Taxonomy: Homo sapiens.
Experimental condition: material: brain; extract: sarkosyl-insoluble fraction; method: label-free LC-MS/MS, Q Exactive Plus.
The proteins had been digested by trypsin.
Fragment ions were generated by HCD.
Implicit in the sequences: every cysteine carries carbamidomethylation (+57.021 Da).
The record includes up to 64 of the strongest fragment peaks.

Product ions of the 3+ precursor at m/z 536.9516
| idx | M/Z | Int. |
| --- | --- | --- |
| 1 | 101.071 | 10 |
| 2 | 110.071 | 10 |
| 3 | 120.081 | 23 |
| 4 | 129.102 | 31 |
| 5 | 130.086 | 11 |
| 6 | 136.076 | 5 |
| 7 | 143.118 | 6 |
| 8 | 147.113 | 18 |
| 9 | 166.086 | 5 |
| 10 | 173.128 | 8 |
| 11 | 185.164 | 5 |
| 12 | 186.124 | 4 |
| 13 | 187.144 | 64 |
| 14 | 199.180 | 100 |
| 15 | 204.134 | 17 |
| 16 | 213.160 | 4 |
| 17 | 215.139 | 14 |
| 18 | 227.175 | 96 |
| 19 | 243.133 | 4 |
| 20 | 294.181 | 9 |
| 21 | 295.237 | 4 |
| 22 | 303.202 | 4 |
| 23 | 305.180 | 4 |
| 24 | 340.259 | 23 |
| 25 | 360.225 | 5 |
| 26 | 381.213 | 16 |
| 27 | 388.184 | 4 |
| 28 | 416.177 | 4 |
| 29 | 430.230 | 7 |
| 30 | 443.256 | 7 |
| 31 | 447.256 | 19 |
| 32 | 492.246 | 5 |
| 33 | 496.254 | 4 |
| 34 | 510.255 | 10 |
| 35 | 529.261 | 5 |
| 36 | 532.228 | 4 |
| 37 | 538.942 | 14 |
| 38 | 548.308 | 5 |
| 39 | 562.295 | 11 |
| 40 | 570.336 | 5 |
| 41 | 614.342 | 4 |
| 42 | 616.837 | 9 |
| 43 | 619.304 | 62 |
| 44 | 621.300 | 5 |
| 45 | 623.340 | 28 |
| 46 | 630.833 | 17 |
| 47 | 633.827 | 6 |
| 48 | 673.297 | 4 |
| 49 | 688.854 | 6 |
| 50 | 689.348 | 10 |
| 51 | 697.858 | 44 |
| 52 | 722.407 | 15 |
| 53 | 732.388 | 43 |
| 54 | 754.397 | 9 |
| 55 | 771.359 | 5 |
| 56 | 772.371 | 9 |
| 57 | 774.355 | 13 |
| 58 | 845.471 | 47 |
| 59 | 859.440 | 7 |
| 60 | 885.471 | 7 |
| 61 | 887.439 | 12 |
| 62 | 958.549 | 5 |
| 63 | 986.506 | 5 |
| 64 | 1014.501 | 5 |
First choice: TLQRDCLVLESFK, 0.99
Mods: only the fixed ones
Share of listed intensity explained: 37%
Backbone bonds with an ion: 10 of 12
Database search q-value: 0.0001
Protein: Phosphatidylinositol 4-phosphate 5-kinase type-1 gamma (PIP5K1C, O60331)
Residues: 301-313
Protein's organism: Homo sapiens
Residues whose order the peaks leave open: R4-C6
Explained peaks: 147.113: y1 +K | 294.181: y2 +F | 381.213: y3 +S | 510.255: y4 +E | 623.340: y5 +L | 722.407: y6 +V | 633.827: y10^2 | 697.858: y11^2 +Q | 754.397: y12^2 +L | 215.139: b2 +TL | 774.355: b6 | 887.439: b7 +L | 986.506: b8 +V | 129.102: y1-18 | 130.086: y1-17 | 492.246: y4-18 | 688.854: y11-18^2 | 689.348: y11-17^2 | 187.144: a2 | 859.440: a7 | 101.071: immonium Q | 120.081: immonium F